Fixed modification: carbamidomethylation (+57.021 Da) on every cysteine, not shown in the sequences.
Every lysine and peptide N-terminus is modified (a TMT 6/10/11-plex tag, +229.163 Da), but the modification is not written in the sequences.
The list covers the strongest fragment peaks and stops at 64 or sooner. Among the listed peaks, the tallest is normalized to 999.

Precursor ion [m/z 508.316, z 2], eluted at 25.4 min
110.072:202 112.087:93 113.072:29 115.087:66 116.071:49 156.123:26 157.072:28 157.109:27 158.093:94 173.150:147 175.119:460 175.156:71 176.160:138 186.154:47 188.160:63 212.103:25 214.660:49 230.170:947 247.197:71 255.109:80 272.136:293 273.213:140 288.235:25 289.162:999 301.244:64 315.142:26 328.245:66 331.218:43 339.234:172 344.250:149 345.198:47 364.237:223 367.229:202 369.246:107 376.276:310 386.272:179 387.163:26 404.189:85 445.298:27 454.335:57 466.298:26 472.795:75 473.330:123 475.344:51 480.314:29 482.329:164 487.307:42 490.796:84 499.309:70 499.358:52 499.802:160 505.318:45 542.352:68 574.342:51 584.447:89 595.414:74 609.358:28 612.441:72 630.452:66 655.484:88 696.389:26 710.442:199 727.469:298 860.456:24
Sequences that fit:
- LRLDGGR (confidence 75%)
Observed mass: 1014.617 Da
Fragment ions:
m/z 175.119: y1
m/z 289.162: y3
m/z 404.189: y4
m/z 499.358: b2
m/z 612.441: b3
m/z 727.469: b4
m/z 364.237: b4 2+
m/z 157.109: y1-H2O
m/z 158.093: y1-NH3
m/z 272.136: y3-NH3
m/z 387.163: y4-NH3
m/z 482.329: b2-NH3
m/z 595.414: b3-NH3
m/z 710.442: b4-NH3
m/z 584.447: a3
m/z 499.309: parent-H2O 2+
m/z 499.802: parent-NH3 2+
m/z 112.087: imm. R-NH3
m/z 230.170: intact tag

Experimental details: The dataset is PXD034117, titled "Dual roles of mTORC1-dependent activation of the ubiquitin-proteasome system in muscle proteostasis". The origin of the sample is Mus musculus. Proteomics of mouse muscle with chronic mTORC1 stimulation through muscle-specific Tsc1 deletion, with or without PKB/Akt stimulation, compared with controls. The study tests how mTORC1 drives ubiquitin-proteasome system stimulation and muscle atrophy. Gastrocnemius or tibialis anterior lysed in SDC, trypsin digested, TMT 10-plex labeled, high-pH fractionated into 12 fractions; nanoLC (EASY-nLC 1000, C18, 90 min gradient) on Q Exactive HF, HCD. Experimental condition: material: skeletal muscle. Protein digestion was performed with trypsin. The instrument used was Q Exactive HF.